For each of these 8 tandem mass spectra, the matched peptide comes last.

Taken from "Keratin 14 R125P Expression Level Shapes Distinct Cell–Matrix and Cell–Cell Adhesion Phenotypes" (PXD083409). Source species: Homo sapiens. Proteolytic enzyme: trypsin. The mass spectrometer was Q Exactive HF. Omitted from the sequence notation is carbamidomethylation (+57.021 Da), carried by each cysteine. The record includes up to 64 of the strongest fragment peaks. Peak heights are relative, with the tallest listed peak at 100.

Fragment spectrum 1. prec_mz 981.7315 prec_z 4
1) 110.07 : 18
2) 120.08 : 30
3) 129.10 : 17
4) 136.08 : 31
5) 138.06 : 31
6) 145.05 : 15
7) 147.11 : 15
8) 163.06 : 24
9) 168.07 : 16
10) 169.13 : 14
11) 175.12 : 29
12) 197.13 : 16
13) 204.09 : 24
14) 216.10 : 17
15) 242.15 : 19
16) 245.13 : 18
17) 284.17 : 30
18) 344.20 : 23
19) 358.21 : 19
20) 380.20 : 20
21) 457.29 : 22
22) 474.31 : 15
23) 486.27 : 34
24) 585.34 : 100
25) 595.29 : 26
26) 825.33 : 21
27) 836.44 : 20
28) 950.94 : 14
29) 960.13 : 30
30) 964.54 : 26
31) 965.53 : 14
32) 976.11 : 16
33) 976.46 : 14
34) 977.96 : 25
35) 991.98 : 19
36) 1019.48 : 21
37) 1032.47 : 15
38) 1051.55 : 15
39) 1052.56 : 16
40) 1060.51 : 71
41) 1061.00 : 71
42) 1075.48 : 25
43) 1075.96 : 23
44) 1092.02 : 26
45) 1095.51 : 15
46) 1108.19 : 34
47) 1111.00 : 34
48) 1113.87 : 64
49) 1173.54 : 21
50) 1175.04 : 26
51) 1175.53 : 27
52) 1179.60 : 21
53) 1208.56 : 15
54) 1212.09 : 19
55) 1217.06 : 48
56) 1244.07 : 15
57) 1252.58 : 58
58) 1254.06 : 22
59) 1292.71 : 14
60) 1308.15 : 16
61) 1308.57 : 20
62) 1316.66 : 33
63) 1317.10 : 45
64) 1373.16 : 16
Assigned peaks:
* 147.11 = y1 +K
* 284.17 = y2 +H
* 977.96 = y16++
* 1092.02 = y18++ +VE
* 1173.54 = y19++ +Y
* 1217.06 = y20++ +S
* 1252.58 = y21++ +A
* 1373.16 = y23++ +LQ
* 1113.87 = y29+++
* 197.13 = b2 +VP
* 344.20 = b3 +F
* 457.29 = b4 +L
* 585.34 = b5 +Q
* 964.54 = b9
* 1051.55 = b10 +S
* 1179.60 = b11 +Q
* 1292.71 = b12 +L
* 129.10 = y1-H2O
* 1208.56 = y20-NH3++
* 1244.07 = y21-NH3++
* 169.13 = a2
* 358.21 = int(PFL)
* 380.20 = int(QPPG)
* 486.27 = int(PFLQ)
* 595.29 = int(PPGQSQ)
* 110.07 = Imm-H
* 120.08 = Imm-F
* 136.08 = Imm-Y
* 1052.56 = b10 isotope
Proposed sequence: VPFLQPPGQSQLQASYVEFRPSQGCSPGYYRDHK, 90%
PTMs: only the fixed ones
Chemical formula: C176H259N49O52S
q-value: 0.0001
From protein: Isoform 1 of Laminin subunit alpha-3 (LAMA3, Q16787-1)
Measured neutral mass: 3922.897 Da
Residues whose order the peaks leave open: V1-P2, P6-Q9, V17-E18, F19-D32

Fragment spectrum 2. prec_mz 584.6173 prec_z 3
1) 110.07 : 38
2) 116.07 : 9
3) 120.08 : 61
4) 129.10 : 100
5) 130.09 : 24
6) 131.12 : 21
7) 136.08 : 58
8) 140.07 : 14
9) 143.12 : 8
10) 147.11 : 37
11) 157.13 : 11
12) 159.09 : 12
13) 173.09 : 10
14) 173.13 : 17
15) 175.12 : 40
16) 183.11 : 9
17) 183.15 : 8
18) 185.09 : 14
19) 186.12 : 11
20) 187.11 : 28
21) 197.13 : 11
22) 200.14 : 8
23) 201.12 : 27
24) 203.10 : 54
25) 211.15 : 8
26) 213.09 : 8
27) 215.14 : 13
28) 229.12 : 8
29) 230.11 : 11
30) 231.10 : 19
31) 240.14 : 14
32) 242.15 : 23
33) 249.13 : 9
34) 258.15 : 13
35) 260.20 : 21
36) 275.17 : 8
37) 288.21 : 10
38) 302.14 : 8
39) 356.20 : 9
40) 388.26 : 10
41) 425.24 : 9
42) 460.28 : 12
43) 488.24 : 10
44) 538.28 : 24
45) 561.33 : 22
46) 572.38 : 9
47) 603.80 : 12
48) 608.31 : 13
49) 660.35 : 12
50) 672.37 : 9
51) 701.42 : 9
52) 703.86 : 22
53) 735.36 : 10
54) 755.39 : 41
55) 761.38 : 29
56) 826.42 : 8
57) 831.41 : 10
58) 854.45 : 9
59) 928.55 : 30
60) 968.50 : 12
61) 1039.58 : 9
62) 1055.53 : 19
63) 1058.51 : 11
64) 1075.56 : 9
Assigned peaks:
* 175.12 = y1 +R
* 425.24 = y6++
* 1075.56 = y8 +PE
* 538.28 = y8++
* 603.80 = y9++ +M
* 660.35 = y10++ +L
* 703.86 = y11++ +S
* 761.38 = y12++ +D
* 231.10 = b2 +TE
* 213.09 = b2-H2O
* 203.10 = a2
* 120.08 = Imm-F
Proposed sequence: TEDSLMPEEEFLRR, 99%
PTMs: none
Chemical formula: C74H118N20O27S
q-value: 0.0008
From protein: Splicing factor 3A subunit 1 (SF3A1, Q15459)
Measured neutral mass: 1750.830 Da
Residues whose order the peaks leave open: T1-E2, P7-E8, E9-R13

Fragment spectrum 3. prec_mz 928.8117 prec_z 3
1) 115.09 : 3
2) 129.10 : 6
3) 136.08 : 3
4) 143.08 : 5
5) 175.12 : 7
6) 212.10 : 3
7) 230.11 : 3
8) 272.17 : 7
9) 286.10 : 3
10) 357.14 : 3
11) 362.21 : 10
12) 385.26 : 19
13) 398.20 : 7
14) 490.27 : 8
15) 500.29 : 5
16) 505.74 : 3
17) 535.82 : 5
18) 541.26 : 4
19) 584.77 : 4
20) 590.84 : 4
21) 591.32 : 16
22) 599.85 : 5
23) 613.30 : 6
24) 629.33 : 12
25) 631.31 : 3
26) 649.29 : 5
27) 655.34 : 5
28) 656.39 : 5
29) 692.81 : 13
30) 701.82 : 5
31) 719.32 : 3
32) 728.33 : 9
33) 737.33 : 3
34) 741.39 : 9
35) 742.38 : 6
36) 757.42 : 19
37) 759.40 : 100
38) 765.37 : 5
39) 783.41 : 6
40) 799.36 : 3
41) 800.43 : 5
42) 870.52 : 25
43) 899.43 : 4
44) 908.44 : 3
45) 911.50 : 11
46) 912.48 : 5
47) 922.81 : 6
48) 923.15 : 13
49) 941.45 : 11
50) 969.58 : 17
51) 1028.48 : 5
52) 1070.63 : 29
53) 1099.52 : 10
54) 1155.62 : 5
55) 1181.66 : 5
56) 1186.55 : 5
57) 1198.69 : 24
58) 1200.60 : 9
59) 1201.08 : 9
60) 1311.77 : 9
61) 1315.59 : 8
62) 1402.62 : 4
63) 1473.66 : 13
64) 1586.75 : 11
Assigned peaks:
* 175.12 = y1 +R
* 272.17 = y2 +P
* 385.26 = y3 +L
* 500.29 = y4 +D
* 629.33 = y5 +E
* 757.42 = y6 +K
* 870.52 = y7 +I
* 969.58 = y8 +V
* 1070.63 = y9 +T
* 535.82 = y9++
* 1198.69 = y10 +Q
* 599.85 = y10++
* 1311.77 = y11 +L
* 656.39 = y11++
* 143.08 = b2 +AA
* 941.45 = b10
* 1028.48 = b11 +S
* 1099.52 = b12 +A
* 1186.55 = b13 +S
* 1315.59 = b14 +E
* 1402.62 = b15 +S
* 701.82 = b15++
* 1473.66 = b16 +A
* 737.33 = b16++
* 1586.75 = b17 +L
* 908.44 = b19++ +QT
* 1200.60 = b24++
* 1181.66 = y10-NH3
* 590.84 = y10-H2O++
* 1155.62 = y22-NH3++
* 505.74 = b11-H2O++
* 541.26 = b12-H2O++
* 584.77 = b13-H2O++
* 649.29 = b14-H2O++
* 692.81 = b15-H2O++
* 728.33 = b16-H2O++
* 899.43 = b19-H2O++
* 115.09 = a2
* 922.81 = prec-H2O+++
* 923.15 = prec-NH3+++
* 212.10 = int(QT-H2O)
* 230.11 = int(QT)
Proposed sequence: AAEDAANRAASASESALQTVIKEDLPR, 99%
PTMs: none
Chemical formula: C115H194N36O44
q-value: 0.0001
From protein: Laminin subunit alpha-3 (LAMA3, Q16787)
Measured neutral mass: 2783.413 Da
Residues whose order the peaks leave open: E3-A10

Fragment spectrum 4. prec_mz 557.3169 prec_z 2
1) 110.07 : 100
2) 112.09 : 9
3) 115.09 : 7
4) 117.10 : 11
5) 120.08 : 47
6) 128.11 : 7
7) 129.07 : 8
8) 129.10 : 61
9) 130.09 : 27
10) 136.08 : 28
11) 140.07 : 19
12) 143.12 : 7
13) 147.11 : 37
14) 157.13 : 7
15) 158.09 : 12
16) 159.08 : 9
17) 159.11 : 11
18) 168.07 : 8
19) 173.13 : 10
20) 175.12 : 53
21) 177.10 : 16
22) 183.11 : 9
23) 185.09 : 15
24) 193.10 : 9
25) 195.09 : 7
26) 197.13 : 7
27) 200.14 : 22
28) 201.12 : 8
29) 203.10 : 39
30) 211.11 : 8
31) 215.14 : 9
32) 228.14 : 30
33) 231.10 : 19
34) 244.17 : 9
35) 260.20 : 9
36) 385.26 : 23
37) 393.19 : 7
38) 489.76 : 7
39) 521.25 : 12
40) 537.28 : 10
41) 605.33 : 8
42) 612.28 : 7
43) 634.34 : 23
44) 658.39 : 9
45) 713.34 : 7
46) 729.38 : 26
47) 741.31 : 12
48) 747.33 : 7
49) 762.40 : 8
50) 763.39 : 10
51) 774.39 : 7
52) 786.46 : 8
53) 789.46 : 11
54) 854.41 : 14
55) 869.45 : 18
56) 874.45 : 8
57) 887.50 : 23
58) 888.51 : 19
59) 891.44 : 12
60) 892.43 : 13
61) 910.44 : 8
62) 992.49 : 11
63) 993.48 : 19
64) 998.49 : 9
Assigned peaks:
* 175.12 = y1 +R
* 385.26 = y3 +PI
* 729.38 = b6
* 158.09 = y1-NH3
* 143.12 = a2
* 112.09 = Imm-R-NH3
Proposed sequence: GLRLECPIR, 90%
PTMs: only the fixed ones
Chemical formula: C47H84N16O13S
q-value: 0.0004
From protein: Cytosolic 5'-nucleotidase 1A (NT5C1A, Q9BXI3)
Measured neutral mass: 1112.619 Da
Residues whose order the peaks leave open: G1-C6, P7-I8

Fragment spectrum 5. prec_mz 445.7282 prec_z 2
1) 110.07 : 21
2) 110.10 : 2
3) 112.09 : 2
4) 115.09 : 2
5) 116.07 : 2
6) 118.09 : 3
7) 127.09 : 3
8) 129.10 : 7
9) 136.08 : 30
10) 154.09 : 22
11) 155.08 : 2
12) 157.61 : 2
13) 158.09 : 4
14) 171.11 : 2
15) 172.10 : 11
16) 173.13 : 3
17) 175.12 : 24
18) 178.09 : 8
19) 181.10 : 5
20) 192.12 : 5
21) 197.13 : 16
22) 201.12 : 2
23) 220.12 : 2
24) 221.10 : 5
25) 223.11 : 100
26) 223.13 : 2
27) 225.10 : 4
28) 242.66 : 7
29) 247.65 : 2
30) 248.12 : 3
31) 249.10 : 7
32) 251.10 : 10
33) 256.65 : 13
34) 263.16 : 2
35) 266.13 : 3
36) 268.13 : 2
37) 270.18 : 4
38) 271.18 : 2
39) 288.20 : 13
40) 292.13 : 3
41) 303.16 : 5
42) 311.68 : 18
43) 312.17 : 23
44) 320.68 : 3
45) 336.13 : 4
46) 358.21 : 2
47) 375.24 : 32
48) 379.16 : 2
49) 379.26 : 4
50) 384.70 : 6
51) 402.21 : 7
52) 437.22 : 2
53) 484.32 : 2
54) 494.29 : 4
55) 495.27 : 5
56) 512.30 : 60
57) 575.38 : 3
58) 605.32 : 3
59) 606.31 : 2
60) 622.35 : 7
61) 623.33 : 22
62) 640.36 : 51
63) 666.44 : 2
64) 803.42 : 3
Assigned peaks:
* 175.12 = y1 +R
* 375.24 = y3 +SL
* 512.30 = y4 +H
* 256.65 = y4++
* 640.36 = y5 +Q
* 320.68 = y5++
* 803.42 = y6 +Y
* 402.21 = y6++
* 251.10 = b2 +SY
* 379.16 = b3 +Q
* 158.09 = y1-NH3
* 271.18 = y2-NH3
* 358.21 = y3-NH3
* 494.29 = y4-H2O
* 495.27 = y4-NH3
* 247.65 = y4-H2O++
* 622.35 = y5-H2O
* 623.33 = y5-NH3
* 311.68 = y5-H2O++
* 312.17 = y5-NH3++
* 223.11 = a2
* 437.22 = prec-NH3++
* 173.13 = int(SL-CO)
* 201.12 = int(SL)
* 225.10 = int(HS)
* 266.13 = int(QH)
* 292.13 = int(YQ)
* 110.07 = Imm-H
* 112.09 = Imm-R-NH3
* 136.08 = Imm-Y
Proposed sequence: SYQHSLR, 99%
PTMs: none
Chemical formula: C38H59N13O12
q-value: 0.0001
From protein: Laminin subunit gamma-2 (LAMC2, Q13753)
Measured neutral mass: 889.442 Da
Residues whose order the peaks leave open: S5-L6

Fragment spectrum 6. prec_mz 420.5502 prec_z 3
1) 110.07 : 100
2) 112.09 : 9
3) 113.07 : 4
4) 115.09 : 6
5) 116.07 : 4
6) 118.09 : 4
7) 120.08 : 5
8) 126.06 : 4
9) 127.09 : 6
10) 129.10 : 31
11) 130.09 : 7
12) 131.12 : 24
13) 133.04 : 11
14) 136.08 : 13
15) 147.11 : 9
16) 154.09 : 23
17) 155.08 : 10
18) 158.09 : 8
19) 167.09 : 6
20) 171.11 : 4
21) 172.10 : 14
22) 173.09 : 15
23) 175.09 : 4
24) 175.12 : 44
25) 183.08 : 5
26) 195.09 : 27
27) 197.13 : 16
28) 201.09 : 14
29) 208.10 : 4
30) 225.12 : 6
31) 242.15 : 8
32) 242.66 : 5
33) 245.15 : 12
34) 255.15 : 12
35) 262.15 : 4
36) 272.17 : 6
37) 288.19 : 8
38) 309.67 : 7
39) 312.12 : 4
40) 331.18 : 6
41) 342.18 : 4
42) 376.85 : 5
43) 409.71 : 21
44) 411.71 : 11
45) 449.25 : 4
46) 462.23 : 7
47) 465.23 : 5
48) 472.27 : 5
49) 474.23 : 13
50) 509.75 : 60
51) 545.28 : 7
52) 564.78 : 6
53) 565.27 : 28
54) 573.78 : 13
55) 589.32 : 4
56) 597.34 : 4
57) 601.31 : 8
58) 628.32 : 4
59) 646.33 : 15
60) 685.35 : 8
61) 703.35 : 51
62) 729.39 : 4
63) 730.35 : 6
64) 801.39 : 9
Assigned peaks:
* 175.12 = y1 +R
* 262.15 = y2 +S
* 245.15 = y4++ +AR
* 309.67 = y5++ +E
* 409.71 = y7++ +AE
* 474.23 = y8++ +E
* 509.75 = y9++ +A
* 573.78 = y10++ +Q
* 242.15 = b2 +LQ
* 158.09 = y1-NH3
* 472.27 = y4-NH3
* 601.31 = y5-NH3
* 730.35 = y6-NH3
* 801.39 = y7-NH3
* 465.23 = y8-H2O++
* 564.78 = y10-H2O++
* 565.27 = y10-NH3++
* 225.12 = b2-NH3
* 112.09 = Imm-R-NH3
Proposed sequence: LQAEAEEARSR, 99%
PTMs: none
Chemical formula: C50H86N18O20
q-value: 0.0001
From protein: Laminin subunit beta-3 (LAMB3, Q13751)
Measured neutral mass: 1258.629 Da
Residues whose order the peaks leave open: A5-E6, A8-R9

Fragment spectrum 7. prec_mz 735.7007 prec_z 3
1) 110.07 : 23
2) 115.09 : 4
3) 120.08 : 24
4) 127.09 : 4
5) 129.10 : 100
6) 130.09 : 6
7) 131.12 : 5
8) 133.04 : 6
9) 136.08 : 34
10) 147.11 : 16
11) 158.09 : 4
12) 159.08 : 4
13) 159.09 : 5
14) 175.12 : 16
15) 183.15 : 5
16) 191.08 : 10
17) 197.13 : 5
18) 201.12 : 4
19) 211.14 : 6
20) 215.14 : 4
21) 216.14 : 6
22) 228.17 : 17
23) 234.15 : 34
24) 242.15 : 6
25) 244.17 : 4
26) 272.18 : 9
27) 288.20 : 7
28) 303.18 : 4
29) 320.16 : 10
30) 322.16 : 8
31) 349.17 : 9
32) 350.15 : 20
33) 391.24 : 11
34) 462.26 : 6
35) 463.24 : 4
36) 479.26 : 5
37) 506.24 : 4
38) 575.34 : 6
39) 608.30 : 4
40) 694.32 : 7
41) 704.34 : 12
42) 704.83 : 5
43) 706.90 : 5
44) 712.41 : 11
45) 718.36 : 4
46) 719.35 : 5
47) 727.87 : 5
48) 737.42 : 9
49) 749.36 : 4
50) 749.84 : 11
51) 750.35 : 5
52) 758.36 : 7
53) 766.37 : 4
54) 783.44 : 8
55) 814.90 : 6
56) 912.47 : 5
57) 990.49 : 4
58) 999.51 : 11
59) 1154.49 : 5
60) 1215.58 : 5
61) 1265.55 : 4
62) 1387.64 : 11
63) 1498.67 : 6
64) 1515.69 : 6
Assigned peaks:
* 147.11 = y1 +K
* 234.15 = y2 +S
* 349.17 = y3 +D
* 462.26 = y4 +L
* 575.34 = y5 +L
* 712.41 = y6 +H
* 783.44 = y7 +A
* 912.47 = y8 +E
* 999.51 = y9 +S
* 1215.58 = y11 +SE
* 608.30 = y11++
* 1387.64 = y13 +GD
* 694.32 = y13++
* 1515.69 = y14 +Q
* 758.36 = y14++
* 814.90 = y15++ +I
* 228.17 = b2 +VK
* 391.24 = b3 +Y
* 129.10 = y1-H2O
* 130.09 = y1-NH3
* 216.14 = y2-H2O
* 1498.67 = y14-NH3
* 749.84 = y14-NH3++
* 211.14 = b2-NH3
* 242.15 = int(IQ)
* 322.16 = int(YW-CO)
* 350.15 = int(YW)
* 479.26 = int(HLLD)
* 110.07 = Imm-H
* 136.08 = Imm-Y
* 159.09 = Imm-W
Proposed sequence: VKYWIQGDSESEAHLLDSK, 99%
PTMs: none
Chemical formula: C98H149N25O33
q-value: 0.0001
From protein: Integrin beta-4 (ITGB4, P16144)
Measured neutral mass: 2204.080 Da
Residues whose order the peaks leave open: V1-K2, G7-D8, S9-E10

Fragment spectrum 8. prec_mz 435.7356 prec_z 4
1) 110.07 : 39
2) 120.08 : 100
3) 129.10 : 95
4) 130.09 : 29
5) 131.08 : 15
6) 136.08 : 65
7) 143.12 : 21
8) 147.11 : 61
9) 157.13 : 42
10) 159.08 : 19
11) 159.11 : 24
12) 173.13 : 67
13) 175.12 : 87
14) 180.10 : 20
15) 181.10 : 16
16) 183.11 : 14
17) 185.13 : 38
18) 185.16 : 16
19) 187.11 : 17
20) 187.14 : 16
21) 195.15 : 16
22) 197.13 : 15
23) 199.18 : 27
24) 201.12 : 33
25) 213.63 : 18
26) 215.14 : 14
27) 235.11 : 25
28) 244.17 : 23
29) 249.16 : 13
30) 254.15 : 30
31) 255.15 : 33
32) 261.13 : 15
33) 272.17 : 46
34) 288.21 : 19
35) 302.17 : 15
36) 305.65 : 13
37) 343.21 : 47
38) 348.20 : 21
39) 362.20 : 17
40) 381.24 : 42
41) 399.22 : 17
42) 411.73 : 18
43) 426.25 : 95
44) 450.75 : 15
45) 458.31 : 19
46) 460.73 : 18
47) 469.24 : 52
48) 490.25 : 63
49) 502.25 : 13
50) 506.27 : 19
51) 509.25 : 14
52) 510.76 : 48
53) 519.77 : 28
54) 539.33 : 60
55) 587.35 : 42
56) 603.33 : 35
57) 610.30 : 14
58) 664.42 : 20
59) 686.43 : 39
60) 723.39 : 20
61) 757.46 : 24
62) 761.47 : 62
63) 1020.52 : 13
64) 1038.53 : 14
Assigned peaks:
* 175.12 = y1 +R
* 272.17 = y2 +P
* 343.21 = y3 +A
* 490.25 = y4 +M(+15.99)
* 603.33 = y5 +L
* 302.17 = y5++
* 509.25 = b4
* 610.30 = b5 +T
* 305.65 = b5++
* 723.39 = b6 +I
* 362.20 = b6++
* 411.73 = b7++ +V
* 469.24 = b8++ +D
* 1038.53 = b9 +T
* 519.77 = b9++
* 255.15 = y2-NH3
* 426.25 = y4-CH4SO
* 539.33 = y5-CH4SO
* 120.08 = b2-H2O++
* 460.73 = b8-NH3++
* 1020.52 = b9-H2O
* 510.76 = b9-H2O++
* 110.07 = Imm-H
Proposed sequence: KQDHTIVDTVLM(+15.99)APR, 99%
PTMs: oxidation on M12
Chemical formula: C74H126N22O24S
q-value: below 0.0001
From protein: Integrin beta-4 (ITGB4, P16144)
Measured neutral mass: 1738.913 Da
Residues whose order the peaks leave open: K1-H4